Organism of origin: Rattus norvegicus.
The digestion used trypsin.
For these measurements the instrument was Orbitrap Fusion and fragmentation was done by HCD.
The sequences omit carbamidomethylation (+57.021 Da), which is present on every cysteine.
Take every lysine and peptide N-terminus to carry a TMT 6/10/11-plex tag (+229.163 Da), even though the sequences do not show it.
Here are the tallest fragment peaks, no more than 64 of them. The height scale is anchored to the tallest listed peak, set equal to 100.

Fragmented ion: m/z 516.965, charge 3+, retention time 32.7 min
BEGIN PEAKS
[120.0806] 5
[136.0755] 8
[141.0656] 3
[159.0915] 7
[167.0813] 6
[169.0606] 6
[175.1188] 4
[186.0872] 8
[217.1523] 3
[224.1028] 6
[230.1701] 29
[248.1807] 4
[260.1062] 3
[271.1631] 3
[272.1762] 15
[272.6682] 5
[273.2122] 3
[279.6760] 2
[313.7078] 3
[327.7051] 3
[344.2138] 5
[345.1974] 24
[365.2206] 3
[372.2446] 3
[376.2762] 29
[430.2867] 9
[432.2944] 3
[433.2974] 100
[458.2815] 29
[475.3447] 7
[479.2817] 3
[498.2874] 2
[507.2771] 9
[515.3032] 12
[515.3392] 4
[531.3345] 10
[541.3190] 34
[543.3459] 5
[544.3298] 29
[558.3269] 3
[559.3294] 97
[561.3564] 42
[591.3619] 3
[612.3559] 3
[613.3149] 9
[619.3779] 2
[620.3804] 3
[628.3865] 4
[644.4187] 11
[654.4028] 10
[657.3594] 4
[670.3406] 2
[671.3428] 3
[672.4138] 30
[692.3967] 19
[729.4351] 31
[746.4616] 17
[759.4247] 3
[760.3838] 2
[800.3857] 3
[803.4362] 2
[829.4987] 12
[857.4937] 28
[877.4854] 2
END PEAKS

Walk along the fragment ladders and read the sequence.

With a charge of 3+, the precursor at m/z 516.965 amounts to 1547.873 Da as a neutral molecule.

The y ions, taken from the C-terminus, build up from water plus a proton (19.018):
y1 376.2762: +357.2584 = K(+229.16)
y2 433.2974: +57.0212 = G
y3 561.3564: +128.0590 = Q
y4 692.3967: +131.0403 = M
y6 877.4854: +185.0887 = a gap that fits A + N, or G + Q (order open)
What remains between the final y ion and the whole peptide (MH+)? 671.40 = residues not identified by this step

Take a proton (1.007) as the start and read the b series from the N-terminus:
b1 345.1974: +344.1901 = D with the terminal +229.16
b2 458.2815: +113.0841 = L/I
b3 559.3294: +101.0479 = T
b4 672.4138: +113.0844 = L/I
b5 729.4351: +57.0213 = G
b6 857.4937: +128.0586 = Q

Calculated mass 1547.875 Da; matched peptide DLTIGQMQGK. Caveat: nothing in these steps tells L from I.

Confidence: 99%
Peak annotations:
ion	m/z
internal GQ	186.0872
y2++	217.1523
intact tag	230.1701
internal QM	260.1062
y3-NH3++	272.6682
b1	345.1974
y1	376.2762
a2	430.2867
y2	433.2974
b2	458.2815
a3	531.3345
b3-H2O	541.3190
y3-H2O	543.3459
y3-NH3	544.3298
b3	559.3294
y3	561.3564
a4	644.4187
b4-H2O	654.4028
b4	672.4138
y4	692.3967
b5	729.4351
y5-NH3	803.4362
a6	829.4987
b6	857.4937
y6	877.4854